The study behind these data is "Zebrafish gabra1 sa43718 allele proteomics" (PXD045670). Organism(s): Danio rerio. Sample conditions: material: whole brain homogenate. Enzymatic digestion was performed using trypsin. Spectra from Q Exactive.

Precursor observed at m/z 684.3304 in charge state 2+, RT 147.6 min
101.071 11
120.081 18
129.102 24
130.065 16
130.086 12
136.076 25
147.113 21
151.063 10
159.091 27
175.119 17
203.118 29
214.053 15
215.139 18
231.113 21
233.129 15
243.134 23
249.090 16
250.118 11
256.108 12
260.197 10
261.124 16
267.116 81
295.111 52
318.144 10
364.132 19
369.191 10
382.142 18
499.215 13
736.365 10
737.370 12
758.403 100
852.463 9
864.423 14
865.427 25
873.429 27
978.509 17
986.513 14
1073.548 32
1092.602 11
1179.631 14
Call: M[+15.9949]FSIDPNTGEIK, 99%
Molecular formula: C59H94N14O21S
Precursor error: +1.7 ppm
Cleavages seen: 6 of 11
Source protein: Cadherin-17 precursor (cdh17, A0AB13A8W0)
Position in protein: 441-452
Organism: Danio rerio
Measured neutral mass: 1366.646 Da
Identified fragments: 758.403 y7, 267.116 a2, 295.111 b2, 1073.548 y10, 873.429 y8, 129.102 y1-H2O, 243.134 internal-EI, 231.113 b2-CH4SO, 147.113 y1, 364.132 b3-H2O, 215.139 internal-EI-CO, 120.081 imm(F), 382.142 b3, 986.513 y9, 499.215 internal-PNTGE, 130.086 y1-NH3, 318.144 b3-CH4SO, 260.197 y2